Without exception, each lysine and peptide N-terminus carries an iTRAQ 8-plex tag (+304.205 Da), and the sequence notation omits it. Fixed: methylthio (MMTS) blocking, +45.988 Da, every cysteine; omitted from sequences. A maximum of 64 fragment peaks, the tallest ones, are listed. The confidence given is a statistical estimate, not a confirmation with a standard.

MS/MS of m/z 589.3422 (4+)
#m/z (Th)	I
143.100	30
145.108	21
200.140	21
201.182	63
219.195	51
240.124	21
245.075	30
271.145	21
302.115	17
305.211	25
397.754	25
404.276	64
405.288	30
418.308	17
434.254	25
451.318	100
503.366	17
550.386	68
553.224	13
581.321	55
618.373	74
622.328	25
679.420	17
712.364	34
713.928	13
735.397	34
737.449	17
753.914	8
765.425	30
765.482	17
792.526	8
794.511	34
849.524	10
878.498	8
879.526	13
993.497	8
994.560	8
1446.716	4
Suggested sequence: VVDFIDEGVNIGLEVK
Estimated confidence: 90%
Modified residues: only the fixed ones | Elemental formula: C93[13C]14H176N24[15N]2O32 | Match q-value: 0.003 | Protein: Serine hydroxymethyltransferase, mitochondrial (SHMT2, P34897) | Taxon: Homo sapiens | Measured neutral mass: 2353.340 Da | Residues the ladder does not order: V2-D3, F4-I11
Explained peaks: 451.32 = y1, 550.39 = y2, 679.42 = y3, 792.53 = y4, 849.52 = y5, 404.28 = b1, 618.37 = b3, 305.21 = cleaved tag

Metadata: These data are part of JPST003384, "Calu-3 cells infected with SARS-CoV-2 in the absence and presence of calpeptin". The origin of the sample is Homo sapiens. Recorded for this sample: strain: Calu-3; material: cells. The protease here was trypsin. Instrument of acquisition: TripleTOF 5600.